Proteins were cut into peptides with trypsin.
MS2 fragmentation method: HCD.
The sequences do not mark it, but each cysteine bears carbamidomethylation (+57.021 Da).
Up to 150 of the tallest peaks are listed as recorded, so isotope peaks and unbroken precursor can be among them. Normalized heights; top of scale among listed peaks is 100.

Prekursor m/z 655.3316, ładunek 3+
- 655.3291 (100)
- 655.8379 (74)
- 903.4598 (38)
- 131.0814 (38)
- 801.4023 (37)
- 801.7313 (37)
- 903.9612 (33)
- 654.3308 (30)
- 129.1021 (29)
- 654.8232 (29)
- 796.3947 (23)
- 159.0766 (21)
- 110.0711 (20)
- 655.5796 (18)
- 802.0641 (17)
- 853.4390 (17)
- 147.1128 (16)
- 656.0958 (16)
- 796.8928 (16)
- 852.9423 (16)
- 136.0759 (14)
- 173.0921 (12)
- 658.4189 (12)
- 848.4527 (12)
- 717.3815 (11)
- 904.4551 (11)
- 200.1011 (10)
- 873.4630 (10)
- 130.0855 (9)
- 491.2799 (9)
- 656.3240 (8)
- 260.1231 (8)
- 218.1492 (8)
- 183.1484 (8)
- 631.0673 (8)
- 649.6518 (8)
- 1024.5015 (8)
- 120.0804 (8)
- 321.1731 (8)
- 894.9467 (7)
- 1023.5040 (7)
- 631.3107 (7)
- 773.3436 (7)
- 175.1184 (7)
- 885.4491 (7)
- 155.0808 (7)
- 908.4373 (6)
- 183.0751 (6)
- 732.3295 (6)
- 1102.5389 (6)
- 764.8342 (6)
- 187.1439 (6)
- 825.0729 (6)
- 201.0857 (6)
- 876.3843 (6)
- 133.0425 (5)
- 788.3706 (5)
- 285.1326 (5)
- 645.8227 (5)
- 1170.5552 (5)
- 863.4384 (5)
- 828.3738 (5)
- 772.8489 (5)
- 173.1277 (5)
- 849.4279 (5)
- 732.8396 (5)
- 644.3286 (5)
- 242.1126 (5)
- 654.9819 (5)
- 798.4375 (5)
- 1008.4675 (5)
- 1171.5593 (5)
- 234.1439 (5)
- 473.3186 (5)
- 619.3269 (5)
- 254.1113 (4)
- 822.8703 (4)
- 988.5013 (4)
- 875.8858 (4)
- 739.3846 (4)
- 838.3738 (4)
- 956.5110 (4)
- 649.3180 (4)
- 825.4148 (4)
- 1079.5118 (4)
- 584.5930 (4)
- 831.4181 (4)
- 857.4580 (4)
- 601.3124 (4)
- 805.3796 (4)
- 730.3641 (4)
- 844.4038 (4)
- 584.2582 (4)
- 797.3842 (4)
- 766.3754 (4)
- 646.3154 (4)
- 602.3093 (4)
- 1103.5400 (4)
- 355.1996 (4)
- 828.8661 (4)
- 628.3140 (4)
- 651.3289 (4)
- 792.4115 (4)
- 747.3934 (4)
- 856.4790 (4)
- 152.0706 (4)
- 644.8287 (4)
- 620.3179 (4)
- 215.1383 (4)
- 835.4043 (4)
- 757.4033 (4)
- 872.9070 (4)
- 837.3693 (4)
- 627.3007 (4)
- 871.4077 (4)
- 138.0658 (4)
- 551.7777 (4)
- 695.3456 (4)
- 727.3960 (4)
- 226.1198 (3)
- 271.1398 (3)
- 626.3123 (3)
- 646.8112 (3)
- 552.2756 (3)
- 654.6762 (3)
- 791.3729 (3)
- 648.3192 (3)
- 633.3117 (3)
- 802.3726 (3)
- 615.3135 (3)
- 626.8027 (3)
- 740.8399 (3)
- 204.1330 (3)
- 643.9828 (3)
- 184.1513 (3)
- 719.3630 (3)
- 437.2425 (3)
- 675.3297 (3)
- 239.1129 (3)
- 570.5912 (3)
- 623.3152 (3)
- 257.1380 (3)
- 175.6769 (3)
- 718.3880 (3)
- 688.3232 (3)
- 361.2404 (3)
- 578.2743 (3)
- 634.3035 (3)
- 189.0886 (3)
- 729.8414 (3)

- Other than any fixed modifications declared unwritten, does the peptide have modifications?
  Nope.

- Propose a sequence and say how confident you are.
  {"SATLDRIQACTQQGLSSK": 0.99}

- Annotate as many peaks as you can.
  655.3291 (p^3), 903.4598 (y16^2), 131.0814 (a2), 903.9612 (y16^2 M+1), 129.1021 (y1-18), 796.3947 (y14^2), 159.0766 (b2), 853.4390 (y15^2 M+1), 147.1128 (y1), 796.8928 (y14^2 M+1), 852.9423 (y15^2), 848.4527 (y8), 904.4551 (y16^2 M+2), 130.0855 (y1-17), 491.2799 (y5), 260.1231 (b3), 649.6518 (p-17^3), 321.1731 (y3), 894.9467 (y16-17^2), 133.0425 (imm(C(cam))), 644.3286 (b6), 242.1126 (b3-18), 1008.4675 (y9), 234.1439 (y2), 619.3269 (y6), 956.5110 (b9), 649.3180 (p-18^3), 1079.5118 (y10), 831.4181 (y8-17), 730.3641 (y7-17), 355.1996 (b4-18), 747.3934 (y7), 757.4033 (b7), 627.3007 (b6-17), 626.3123 (b6-18)